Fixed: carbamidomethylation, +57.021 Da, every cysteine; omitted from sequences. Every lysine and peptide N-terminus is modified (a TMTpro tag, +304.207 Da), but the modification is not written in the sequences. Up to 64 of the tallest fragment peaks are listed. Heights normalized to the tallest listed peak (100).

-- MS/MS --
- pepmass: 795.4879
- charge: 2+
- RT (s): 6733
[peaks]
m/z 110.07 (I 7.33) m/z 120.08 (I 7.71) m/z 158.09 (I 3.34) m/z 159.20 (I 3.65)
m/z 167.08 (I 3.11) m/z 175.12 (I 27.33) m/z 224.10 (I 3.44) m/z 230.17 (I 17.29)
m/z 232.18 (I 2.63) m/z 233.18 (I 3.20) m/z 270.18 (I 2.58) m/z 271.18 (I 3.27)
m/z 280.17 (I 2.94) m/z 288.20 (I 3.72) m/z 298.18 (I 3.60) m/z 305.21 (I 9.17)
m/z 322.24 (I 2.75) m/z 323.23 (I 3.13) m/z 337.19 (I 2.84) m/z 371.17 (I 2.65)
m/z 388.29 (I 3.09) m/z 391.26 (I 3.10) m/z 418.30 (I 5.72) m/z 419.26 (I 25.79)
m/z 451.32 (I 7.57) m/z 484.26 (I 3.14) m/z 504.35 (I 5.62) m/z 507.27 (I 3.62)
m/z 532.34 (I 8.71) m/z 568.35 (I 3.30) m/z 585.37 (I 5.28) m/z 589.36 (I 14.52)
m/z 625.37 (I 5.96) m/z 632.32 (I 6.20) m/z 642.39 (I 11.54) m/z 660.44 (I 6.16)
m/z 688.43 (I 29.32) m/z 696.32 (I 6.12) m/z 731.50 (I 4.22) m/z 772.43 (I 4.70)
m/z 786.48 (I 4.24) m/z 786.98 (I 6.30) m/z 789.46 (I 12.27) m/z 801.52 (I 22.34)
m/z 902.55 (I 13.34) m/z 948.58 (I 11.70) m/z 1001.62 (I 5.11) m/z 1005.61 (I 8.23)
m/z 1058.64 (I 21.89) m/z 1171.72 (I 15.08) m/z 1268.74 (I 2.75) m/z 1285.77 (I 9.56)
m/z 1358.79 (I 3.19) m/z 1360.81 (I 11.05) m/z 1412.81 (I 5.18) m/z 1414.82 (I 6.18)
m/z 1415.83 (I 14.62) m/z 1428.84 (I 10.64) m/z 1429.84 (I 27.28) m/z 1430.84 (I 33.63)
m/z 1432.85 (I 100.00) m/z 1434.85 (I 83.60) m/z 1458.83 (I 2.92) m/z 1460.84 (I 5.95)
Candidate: NLGVIFGPSLIR
Confidence: secure, 99%
Competing matches: none found
Mods: only the fixed ones; Formula: C68[13C]7H125N17[15N]2O18; Calculated mass: 1588.9626 Da; Mass error: -0.8 ppm; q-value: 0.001; Protein match: Rho GTPase-activating protein 29 (ARHGAP29, Q52LW3); Neutral mass: 1588.961 Da; Order not fixed by the main ion series: P8-L10
What each peak is: b4 688.43, y1 175.12, b1 419.26, b5 801.52, y10 1058.64, y11 1171.72, b3 589.36, y8 902.55, y7 789.46, b6 948.58, y6 642.39, cleaved tag 305.21, b2 532.34, b7 1005.61, F immonium 120.08, precursor-NH3 2+ 786.98, a4 660.44, y6-NH3 625.37, a2 504.35, y5 585.37, y9 1001.62, y7-NH3 772.43, precursor-H2O 2+ 786.48, y2 288.20, internal PSL 298.18, y1-NH3 158.09, y5-NH3 568.35, y2-NH3 271.18, a1 391.26, internal PSL-H2O 280.17, internal LGV 270.18

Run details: Host proteins cross-linked to influenza A haemagglutinin were knocked down by siRNA in A549 cells, and the effect on the host proteome and on haemagglutinin glycosylation after infection was measured. Full proteome and glycopeptide-enriched samples were TMT-labelled, pooled and pre-fractionated before LC-MS/MS; these runs are full-proteome fractions of one TMT set. Recorded for this sample: organism: Homo sapiens; influenza A virus; strain: A549; material: cells; fraction: F14. Digested with trypsin. Fragmentation = HCD.